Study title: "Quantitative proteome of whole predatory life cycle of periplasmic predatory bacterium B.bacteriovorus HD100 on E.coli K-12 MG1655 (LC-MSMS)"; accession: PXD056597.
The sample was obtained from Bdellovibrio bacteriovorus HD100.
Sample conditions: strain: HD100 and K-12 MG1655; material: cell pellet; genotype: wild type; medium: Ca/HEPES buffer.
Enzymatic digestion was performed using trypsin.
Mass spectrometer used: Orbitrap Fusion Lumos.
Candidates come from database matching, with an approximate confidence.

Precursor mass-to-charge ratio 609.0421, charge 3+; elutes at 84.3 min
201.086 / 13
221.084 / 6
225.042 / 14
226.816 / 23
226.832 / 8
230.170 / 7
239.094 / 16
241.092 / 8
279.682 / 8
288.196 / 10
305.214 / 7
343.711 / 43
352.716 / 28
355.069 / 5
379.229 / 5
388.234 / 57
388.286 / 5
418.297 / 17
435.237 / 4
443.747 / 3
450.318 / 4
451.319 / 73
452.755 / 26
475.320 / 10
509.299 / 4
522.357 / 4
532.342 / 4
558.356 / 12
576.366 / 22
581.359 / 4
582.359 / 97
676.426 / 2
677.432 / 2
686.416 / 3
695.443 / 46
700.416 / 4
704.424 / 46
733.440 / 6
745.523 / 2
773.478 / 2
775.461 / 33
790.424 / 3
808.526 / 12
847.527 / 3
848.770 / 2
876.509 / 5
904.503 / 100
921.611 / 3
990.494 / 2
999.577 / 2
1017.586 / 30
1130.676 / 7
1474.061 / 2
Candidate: [TMTpro]-IGTQAELLIMK[TMTpro] (0.99)
Modifications: a TMTpro tag on the N-terminus and a TMTpro tag on K11 | Molecular formula: C70[13C]14H147N15[15N]4O22S | Calculated mass: 1824.1040 Da | Error: +0.3 ppm | Protein: Cation efflux system protein, AcrB/AcrD/AcrF family protein (Bd2226, Q6ML00) | Position in protein: 552-562 | Residues the ladder does not order: none
Fragment assignments:
internal-AE 201.09
tag ion 305.21
b1+ 418.30
y1+ 451.32
b2+ 475.32
b3-H2O+ 558.36
b3+ 576.37
y2+ 582.36
a4+ 676.43
y3-H2O+ 677.43
b4-H2O+ 686.42
y3+ 695.44
b4+ 704.42
b5+ 775.46
y4+ 808.53
a6+ 876.51
b6+ 904.50
y5+ 921.61
b7-H2O+ 999.58
b7+ 1017.59
b8+ 1130.68